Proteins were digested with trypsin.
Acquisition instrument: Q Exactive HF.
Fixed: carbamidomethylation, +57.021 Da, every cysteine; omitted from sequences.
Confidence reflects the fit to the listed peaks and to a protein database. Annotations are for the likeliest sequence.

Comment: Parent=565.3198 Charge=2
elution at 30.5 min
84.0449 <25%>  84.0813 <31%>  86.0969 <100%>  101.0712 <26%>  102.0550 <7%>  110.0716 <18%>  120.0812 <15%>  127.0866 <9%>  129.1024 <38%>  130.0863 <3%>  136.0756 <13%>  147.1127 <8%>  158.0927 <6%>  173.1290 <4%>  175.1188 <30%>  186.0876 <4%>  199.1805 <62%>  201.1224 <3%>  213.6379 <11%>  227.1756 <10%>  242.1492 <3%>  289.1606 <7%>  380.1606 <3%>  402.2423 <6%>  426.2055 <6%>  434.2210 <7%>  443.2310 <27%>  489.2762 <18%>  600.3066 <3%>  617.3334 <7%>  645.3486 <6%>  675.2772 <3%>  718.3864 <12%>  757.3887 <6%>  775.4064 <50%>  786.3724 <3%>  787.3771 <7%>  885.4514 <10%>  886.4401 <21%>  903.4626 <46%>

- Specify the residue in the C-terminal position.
  Arginine (R).

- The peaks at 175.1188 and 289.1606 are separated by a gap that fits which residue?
  Taking the difference yields 114.0418, in agreement with asparagine (N), residue mass 114.0429.

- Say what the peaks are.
  84.0449 is imm Q-NH3 | 86.0969 is imm L/I | 101.0712 is imm Q | 158.0927 is y1-NH3 | 173.1290 is internal-SL-CO | 175.1188 is y1 | 186.0876 is internal-QG | 199.1805 is a2 | 201.1224 is internal-SL | 227.1756 is b2 | 242.1492 is internal-IQ | 289.1606 is y2 | 402.2423 is y3 | 443.2310 is y8-H2O^2 | 489.2762 is y4 | 600.3066 is y5-NH3 | 617.3334 is y5 | 718.3864 is y6 | 757.3887 is y7-H2O | 775.4064 is y7 | 885.4514 is y8-H2O | 886.4401 is y8-NH3 | 903.4626 is y8

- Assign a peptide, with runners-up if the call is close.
  LIQGTQSLNR
Conf.: 0.99

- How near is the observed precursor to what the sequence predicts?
  Against the calculated m/z of 565.3198, the error is -0.1 ppm.

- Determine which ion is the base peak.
  Identity of m/z 86.0969: imm L/I - the immonium ion of leucine or isoleucine.

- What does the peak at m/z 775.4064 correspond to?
  mz=775.4064; ion=y7; description=the last 7 residues (GTQSLNR), charge 1+